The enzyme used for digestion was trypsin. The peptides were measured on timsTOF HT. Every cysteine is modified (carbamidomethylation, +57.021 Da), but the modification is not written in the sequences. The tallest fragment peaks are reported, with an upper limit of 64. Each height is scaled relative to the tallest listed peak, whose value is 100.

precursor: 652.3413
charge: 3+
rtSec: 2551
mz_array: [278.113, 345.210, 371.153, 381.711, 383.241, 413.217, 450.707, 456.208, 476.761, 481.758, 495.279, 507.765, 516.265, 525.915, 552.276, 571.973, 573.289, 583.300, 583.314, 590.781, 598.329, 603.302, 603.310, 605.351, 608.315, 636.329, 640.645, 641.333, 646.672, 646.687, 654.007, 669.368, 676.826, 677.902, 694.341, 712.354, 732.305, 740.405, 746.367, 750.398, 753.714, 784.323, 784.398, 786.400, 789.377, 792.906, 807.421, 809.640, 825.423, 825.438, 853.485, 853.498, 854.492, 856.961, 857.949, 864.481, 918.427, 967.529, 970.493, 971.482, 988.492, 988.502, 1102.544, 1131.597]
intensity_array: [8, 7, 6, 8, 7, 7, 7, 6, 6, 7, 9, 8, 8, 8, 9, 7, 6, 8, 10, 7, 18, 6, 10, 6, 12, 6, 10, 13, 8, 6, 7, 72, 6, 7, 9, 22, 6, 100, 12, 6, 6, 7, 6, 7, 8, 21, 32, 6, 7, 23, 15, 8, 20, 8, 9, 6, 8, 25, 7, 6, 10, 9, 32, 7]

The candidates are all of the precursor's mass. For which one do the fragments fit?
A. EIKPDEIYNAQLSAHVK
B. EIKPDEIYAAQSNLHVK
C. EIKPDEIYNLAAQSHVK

(C)

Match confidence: 0.99
Peak identities: 278.11 int YN, 383.24 y3, 413.22 b7^2+, 583.31 b5, 598.33 y5, 608.32 b10^2+, 646.67 prec-17^3+, 669.37 y6, 694.34 b6-18, 712.35 b6, 740.41 y7, 784.40 y14-17^2+, 792.91 y14^2+, 807.42 b7-18, 825.44 b7, 853.49 y8, 856.96 y15^2+, 967.53 y9, 970.49 b8-18, 971.48 b8-17, 988.50 b8, 1102.54 b9